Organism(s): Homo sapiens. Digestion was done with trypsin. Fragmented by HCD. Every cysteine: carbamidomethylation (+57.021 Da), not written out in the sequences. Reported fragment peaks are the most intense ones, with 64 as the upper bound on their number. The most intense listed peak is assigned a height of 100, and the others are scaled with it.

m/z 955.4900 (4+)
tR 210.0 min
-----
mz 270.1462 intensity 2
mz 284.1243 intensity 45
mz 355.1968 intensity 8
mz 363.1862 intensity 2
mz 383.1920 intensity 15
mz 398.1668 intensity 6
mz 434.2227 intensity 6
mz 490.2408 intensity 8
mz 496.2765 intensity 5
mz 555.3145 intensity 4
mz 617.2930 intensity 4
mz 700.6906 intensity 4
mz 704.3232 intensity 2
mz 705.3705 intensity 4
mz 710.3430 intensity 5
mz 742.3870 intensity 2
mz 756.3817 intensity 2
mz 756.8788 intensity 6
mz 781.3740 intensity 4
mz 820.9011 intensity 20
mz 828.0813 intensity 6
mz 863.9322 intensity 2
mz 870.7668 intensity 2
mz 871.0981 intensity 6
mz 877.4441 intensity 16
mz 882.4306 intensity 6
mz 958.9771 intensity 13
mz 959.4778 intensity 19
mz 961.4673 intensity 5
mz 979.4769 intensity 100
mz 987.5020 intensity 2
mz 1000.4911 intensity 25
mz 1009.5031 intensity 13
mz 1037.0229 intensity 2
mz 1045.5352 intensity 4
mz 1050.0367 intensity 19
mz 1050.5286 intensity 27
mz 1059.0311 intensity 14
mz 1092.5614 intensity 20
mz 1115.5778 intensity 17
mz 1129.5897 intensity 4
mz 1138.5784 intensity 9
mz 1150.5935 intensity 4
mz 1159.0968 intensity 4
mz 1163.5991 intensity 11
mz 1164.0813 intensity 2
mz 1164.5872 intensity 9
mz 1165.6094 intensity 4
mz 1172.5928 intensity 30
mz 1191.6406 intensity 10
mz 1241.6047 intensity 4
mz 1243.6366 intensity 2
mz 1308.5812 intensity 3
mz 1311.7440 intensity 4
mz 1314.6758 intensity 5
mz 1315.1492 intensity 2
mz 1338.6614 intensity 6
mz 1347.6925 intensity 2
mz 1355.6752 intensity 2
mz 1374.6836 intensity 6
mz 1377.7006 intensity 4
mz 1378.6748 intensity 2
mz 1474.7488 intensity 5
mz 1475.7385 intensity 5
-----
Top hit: LGTIRPSSSVMNMHEIYTVLNPGEVLPTAFEASEK isolated at M+1
Confidence: 90%
Other candidates: none in contention
Elemental formula: C168H269N43O54S2 | Cleavages seen: 20 of 34 | Source protein: Tubulointerstitial nephritis antigen-like (TINAGL1, Q9GZM7) | Residues: 178-212 | Protein's organism: Homo sapiens | Precursor neutral mass: 3817.931 Da (M+1 peak) | Residues the ladder does not order: L1-M11, G23-E24, F30-E31, S33-K35
Interpreted peaks: 270.1462 [PTA internal], 284.1243 [PGE internal], 363.1862 [y3], 383.1920 [PGEV internal], 398.1668 [NPGE internal], 434.2227 [y4], 490.2408 [y9^2], 496.2765 [PGEVL internal], 617.2930 [PTAFEA internal], 710.3430 [y6], 756.3817 [b14^2], 756.8788 [b14^2 iso1], 781.3740 [y7], 820.9011 [b15^2], 877.4441 [b16^2], 882.4306 [y8], 958.9771 [b17^2], 959.4778 [b17^2 iso1], 961.4673 [y9-H2O], 979.4769 [y9], 1000.4911 [b18-H2O^2], 1009.5031 [b18^2], 1050.0367 [b19-H2O^2], 1050.5286 [b19-NH3^2], 1059.0311 [b19^2], 1092.5614 [y10], 1115.5778 [b20^2], 1129.5897 [b11], 1163.5991 [b21-H2O^2], 1164.0813 [b21-NH3^2], 1164.5872 [b21-NH3^2 iso1], 1172.5928 [b21^2], 1191.6406 [y11], 1243.6366 [b12], 1374.6836 [b13], 1377.7006 [y13], 1474.7488 [y14]